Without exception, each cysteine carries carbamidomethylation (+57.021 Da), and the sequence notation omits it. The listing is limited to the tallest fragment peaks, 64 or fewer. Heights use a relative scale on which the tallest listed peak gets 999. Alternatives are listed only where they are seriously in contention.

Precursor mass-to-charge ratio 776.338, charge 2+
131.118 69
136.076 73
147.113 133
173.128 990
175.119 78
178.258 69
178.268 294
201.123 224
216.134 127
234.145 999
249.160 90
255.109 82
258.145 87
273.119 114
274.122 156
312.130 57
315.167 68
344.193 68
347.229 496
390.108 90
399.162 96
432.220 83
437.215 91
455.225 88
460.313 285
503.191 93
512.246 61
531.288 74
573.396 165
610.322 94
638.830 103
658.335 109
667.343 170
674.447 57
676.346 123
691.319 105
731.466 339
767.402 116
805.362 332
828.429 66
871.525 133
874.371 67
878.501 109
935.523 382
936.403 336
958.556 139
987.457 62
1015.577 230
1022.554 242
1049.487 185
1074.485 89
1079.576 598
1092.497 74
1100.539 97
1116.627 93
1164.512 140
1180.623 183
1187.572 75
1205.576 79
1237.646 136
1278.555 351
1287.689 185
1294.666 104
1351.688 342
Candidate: LCNDLMNCVQER
Estimated probability: 0.99
Alternatives: none found
Chemical formula: C60H102N20O22S3; Calculated monoisotopic mass: 1550.6640 Da; Explained intensity: 17%; Backbone bonds with an ion: 9 of 11
Peak identities:
131.118 69 ?
136.076 73 ?
147.113 133 ?
173.128 990 ?
175.119 78 y1
178.258 69 ?
178.268 294 ?
201.123 224 ?
216.134 127 ?
234.145 999 ?
249.160 90 ?
255.109 82 ?
258.145 87 ?
273.119 114 ?
274.122 156 b2
312.130 57 ?
315.167 68 ?
344.193 68 ?
347.229 496 ?
390.108 90 ?
399.162 96 ?
432.220 83 y3
437.215 91 ?
455.225 88 ?
460.313 285 ?
503.191 93 b4
512.246 61 ?
531.288 74 y4
573.396 165 ?
610.322 94 ?
638.830 103 ?
658.335 109 ?
667.343 170 ?
674.447 57 ?
676.346 123 ?
691.319 105 y5
731.466 339 ?
767.402 116 ?
805.362 332 y6
828.429 66 ?
871.525 133 ?
874.371 67 ?
878.501 109 ?
935.523 382 ?
936.403 336 y7
958.556 139 ?
987.457 62 ?
1015.577 230 ?
1022.554 242 ?
1049.487 185 y8
1074.485 89 ?
1079.576 598 ?
1092.497 74 ?
1100.539 97 ?
1116.627 93 ?
1164.512 140 y9
1180.623 183 ?
1187.572 75 ?
1205.576 79 ?
1237.646 136 ?
1278.555 351 y10
1287.689 185 ?
1294.666 104 ?
1351.688 342 ?

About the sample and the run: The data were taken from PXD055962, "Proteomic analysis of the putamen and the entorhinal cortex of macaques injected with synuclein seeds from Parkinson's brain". Baboons were injected in the striatum with small or large alpha-synuclein proteopathic seeds purified from Parkinson's disease brains to study prion-like spreading in primates. Proteomics of the putamen (local) and entorhinal cortex (distant) was performed to assess temporal and spatial responses to seed injection. The sample: organism: Papio (baboon). The sample was digested using trypsin. For these measurements the instrument was Orbitrap Fusion Lumos and fragmentation was done by HCD.